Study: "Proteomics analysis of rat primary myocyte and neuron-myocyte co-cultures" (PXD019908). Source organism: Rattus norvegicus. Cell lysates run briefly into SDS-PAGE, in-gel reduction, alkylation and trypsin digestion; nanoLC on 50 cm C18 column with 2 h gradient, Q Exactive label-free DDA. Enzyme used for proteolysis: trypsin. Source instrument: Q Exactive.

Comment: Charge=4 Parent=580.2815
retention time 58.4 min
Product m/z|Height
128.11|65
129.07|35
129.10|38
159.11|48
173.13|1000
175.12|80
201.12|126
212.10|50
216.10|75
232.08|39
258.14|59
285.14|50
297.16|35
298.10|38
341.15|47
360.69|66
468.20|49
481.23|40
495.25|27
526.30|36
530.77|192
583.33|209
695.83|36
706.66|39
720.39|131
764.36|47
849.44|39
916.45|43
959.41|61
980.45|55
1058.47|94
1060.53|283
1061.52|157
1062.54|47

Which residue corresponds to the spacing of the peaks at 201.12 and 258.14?
A difference of 57.02 is observed; it matches glycine (G), residue mass 57.02.

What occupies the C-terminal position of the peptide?
That is arginine (R).

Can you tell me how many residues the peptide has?
21 residues.

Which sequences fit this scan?
SIGASVEFHC(+57.02)AVPNEHGTHLR, confident

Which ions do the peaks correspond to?
173.13: a2
1060.53: y9
583.33: y5
530.77: y9 2+
720.39: y6
201.12: b2
175.12: y1
216.10: int. GAS
360.69: y6 2+
258.14: b3
212.10: int. PN
468.20: int. HC(+57.02)AV
764.36: y13 2+
341.15: int. PNE
849.44: y7
706.66: y19 3+
232.08: int. C(+57.02)A
298.10: int. HC(+57.02)
695.83: y12 2+
526.30: y4
129.07: int. GA

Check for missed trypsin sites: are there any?
None.

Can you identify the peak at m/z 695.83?
The ion y12 2+ gives the peak at m/z 695.83; it corresponds to the last 12 residues (CAVPNEHGTHLR), charge 2+.